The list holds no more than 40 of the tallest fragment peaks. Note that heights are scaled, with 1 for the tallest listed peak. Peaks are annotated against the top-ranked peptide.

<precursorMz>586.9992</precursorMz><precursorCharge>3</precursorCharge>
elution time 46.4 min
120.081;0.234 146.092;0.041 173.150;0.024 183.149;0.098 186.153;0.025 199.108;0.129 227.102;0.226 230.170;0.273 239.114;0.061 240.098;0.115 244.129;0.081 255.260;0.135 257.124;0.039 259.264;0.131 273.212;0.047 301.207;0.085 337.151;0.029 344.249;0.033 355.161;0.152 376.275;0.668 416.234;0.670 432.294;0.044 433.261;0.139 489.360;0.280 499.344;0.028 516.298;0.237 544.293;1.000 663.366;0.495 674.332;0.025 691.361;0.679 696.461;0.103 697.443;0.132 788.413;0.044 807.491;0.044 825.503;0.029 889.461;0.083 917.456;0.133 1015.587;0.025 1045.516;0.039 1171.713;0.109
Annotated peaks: 376.275 [y1 +K[TMT6plex]], 489.360 [y2 +I], 301.207 [b1 +[TMT6plex]-A], 416.234 [b2 +D], 544.293 [b3 +Q], 691.361 [b4 +F], 788.413 [b5 +P], 917.456 [b6 +E], 1045.516 [b7 +Q], 696.461 [y4-H2O], 697.443 [y4-NH3], 825.503 [y5-NH3], 674.332 [b4-NH3], 273.212 [a1], 516.298 [a3], 663.366 [a4], 889.461 [a6], 199.108 [int(PE-CO)], 227.102 [int(PE)], 257.124 [int(QQ)], 337.151 [int(PEQ-H2O)], 355.161 [int(PEQ)], 120.081 [Imm-F], 230.170 [tag ion]
Putative peptide: [TMT6plex]-ADQFPEQQPIK[TMT6plex]
Match probability: 0.99
Also possible: -
Molecular formula: C74[13C]8H129N17[15N]2O23 | Mass error: +2.3 ppm | Matched intensity: 84% | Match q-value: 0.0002 | Protein's organism: Pisum sativum

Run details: This sample is of Lathyrus oleraceus subsp. oleraceus origin. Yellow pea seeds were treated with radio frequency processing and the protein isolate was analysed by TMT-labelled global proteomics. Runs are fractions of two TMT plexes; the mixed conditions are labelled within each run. Sample conditions: material: seed protein isolate. Enzyme: trypsin. Data acquired on Q Exactive.